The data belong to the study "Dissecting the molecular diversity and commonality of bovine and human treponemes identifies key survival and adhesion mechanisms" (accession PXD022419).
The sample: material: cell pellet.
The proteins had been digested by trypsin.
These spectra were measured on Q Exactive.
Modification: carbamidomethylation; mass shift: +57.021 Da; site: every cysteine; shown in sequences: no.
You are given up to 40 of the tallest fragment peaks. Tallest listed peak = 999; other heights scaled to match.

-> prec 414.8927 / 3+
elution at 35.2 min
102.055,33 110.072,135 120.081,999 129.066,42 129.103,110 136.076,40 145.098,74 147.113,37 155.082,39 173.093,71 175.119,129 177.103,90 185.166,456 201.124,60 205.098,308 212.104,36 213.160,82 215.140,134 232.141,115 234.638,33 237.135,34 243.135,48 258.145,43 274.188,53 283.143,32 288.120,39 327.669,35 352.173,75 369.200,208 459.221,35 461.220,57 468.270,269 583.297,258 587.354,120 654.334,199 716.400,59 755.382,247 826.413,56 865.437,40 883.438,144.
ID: LVFGATADVHGR
Confidence in the match: 99%
Also possible: none in contention
Chemical formula: C55H87N17O16; Theoretical neutral mass: 1241.6517 Da; Explained intensity: 83%; Bonds covered: 10 of 11; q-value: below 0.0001; Source protein: 5'-nucleotidase, C-terminal domain protein (Modular protein) (FUT82_02800, A0A0B7GW18); Residues: 65-76; Observed mass: 1241.656 Da
Peak assignments:
102.055,33 [unknown] 110.072,135 [imm. H] 120.081,999 [imm. F] 129.066,42 [internal-GA] 129.103,110 [unknown] 136.076,40 [unknown] 145.098,74 [internal-AT-CO] 147.113,37 [unknown] 155.082,39 [internal-AT-H2O] 173.093,71 [internal-AT] 175.119,129 [y1] 177.103,90 [internal-FG-CO] 185.166,456 [a2] 201.124,60 [unknown] 205.098,308 [internal-FG] 212.104,36 [unknown] 213.160,82 [b2] 215.140,134 [unknown] 232.141,115 [y2] 234.638,33 [y4 2+] 237.135,34 [internal-VH] 243.135,48 [unknown] 258.145,43 [unknown] 274.188,53 [unknown] 283.143,32 [y5-H2O 2+] 288.120,39 [internal-TAD] 327.669,35 [y6 2+] 352.173,75 [y3-NH3] 369.200,208 [y3] 459.221,35 [unknown] 461.220,57 [unknown] 468.270,269 [y4] 583.297,258 [y5] 587.354,120 [unknown] 654.334,199 [y6] 716.400,59 [unknown] 755.382,247 [y7] 826.413,56 [y8] 865.437,40 [y9-H2O] 883.438,144 [y9].